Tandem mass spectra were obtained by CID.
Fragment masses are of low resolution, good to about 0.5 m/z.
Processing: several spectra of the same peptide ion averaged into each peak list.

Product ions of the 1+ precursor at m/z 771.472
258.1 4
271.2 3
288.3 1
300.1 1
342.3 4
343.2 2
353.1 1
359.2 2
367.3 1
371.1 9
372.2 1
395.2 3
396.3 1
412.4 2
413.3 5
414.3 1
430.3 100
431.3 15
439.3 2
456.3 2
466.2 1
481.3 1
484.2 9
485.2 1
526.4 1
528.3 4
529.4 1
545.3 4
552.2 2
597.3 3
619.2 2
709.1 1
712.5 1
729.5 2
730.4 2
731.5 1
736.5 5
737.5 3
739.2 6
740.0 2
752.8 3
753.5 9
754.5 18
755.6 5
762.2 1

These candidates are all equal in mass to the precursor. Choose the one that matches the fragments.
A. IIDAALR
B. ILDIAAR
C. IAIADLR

A fits best. Compare the matched b and y ions: 8 for A, 5 for B and 3 for C.

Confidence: 0.99
Peaks accounted for: 430.3 y4, 754.5 parent-NH3, 431.3 y4 13C, 753.5 parent-H2O, 484.2 b5, 395.2 b4-H2O, 485.2 b5 13C